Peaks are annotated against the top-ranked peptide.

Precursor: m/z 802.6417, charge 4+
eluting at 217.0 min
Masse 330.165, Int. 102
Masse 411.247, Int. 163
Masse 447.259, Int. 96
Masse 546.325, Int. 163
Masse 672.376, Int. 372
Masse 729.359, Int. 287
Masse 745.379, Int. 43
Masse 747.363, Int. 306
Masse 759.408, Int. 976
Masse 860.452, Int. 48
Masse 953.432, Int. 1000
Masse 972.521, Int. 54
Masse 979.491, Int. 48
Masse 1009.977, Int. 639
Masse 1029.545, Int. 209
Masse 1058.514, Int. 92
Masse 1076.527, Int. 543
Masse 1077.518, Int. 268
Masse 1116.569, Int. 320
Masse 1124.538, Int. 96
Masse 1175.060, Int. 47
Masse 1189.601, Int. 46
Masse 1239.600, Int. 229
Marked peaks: y5 = 447.259, y6 +V = 546.325, y8^2 +FK = 411.247, y12 = 1239.600, y14^2 +HL = 745.379, y18^2 = 953.432, y19^2 +L = 1009.977, b7 = 747.363, b8 +L = 860.452, b10 +TD = 1076.527, b11 +I = 1189.601, b7-H2O = 729.359, b10-H2O = 1058.514, LTD internal = 330.165
Best hit: EGDKFAVLTDILGDEDHLGDMDFKVAGTAK [90%]
Modified residues: none
Calculated mass: 3206.5442 Da
Explained intensity: 61%
Species: Pseudomonas putida
Measured neutral mass: 3206.538 Da
Order not fixed by the main ion series: E1-V7, T9-D10, G13-D16, H17-L18, G19-D22, F23-K24, A26-K30

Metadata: Taxonomy: Pseudomonas putida KT2440. Recorded for this sample: strain: PaW85 (KT2440 isogenic); material: whole cells; genotype: rluA deletion; medium: M9 glucose + casamino acids; time: mid-log phase. The digesting enzyme was trypsin. Instrument used: LTQ Orbitrap XL.